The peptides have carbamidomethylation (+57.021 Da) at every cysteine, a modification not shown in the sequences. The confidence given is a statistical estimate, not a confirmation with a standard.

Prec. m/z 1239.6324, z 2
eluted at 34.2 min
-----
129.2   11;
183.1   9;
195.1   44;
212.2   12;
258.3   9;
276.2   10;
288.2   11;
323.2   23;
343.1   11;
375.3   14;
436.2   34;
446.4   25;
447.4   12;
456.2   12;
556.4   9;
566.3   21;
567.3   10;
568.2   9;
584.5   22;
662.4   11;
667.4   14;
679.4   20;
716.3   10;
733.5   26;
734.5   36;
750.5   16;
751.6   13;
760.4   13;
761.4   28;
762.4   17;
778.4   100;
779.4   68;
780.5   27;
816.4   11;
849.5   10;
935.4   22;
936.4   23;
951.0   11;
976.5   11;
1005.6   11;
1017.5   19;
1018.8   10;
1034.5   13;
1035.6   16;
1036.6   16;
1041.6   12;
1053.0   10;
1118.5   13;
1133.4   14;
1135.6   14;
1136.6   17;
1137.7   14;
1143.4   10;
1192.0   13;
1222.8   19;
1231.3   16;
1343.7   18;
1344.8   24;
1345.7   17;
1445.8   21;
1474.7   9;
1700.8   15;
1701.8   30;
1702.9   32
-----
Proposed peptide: GHKIENVPEMPLVVSDSAEAVEK
Estimated confidence: 99%
Alternative assignments: none close
Mass error: +1.2 ppm
Matched intensity: 43%
Cleavages seen: 13 of 22
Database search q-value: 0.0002
Neutral mass: 2477.250 Da
Order not fixed by the main ion series: G1-H2, E5-N6, P8-E9, P11-V13, S15-D16, S17-E19, E22-K23
Peaks accounted for:
y1-H2O	129.2
b2	195.1
y2	276.2
b3	323.2
y3	375.3
b4	436.2
y4	446.4
b6-NH3	662.4
b6	679.4
y7-NH3	716.3
y7	733.5
a7	750.5
b7-H2O	760.4
b7-NH3	761.4
b7-NH3 M+1	762.4
b7	778.4
y9	935.4
a9	976.5
y10	1034.5
b10-NH3	1118.5
b10	1135.6
y13	1343.7
y14	1474.7
y16	1700.8

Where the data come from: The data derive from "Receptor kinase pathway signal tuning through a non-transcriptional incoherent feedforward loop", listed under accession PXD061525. The origin of the sample is Arabidopsis thaliana. The sample: treatment: mock; material: seedlings; time: 2 h treatment; extract: anti-GFP immunoprecipitate, MAKR5 gel band 60-100 kDa. Proteolysis: trypsin. Which instrument? Orbitrap Fusion. Fragments were measured at unit resolution, so match them within 0.5 m/z.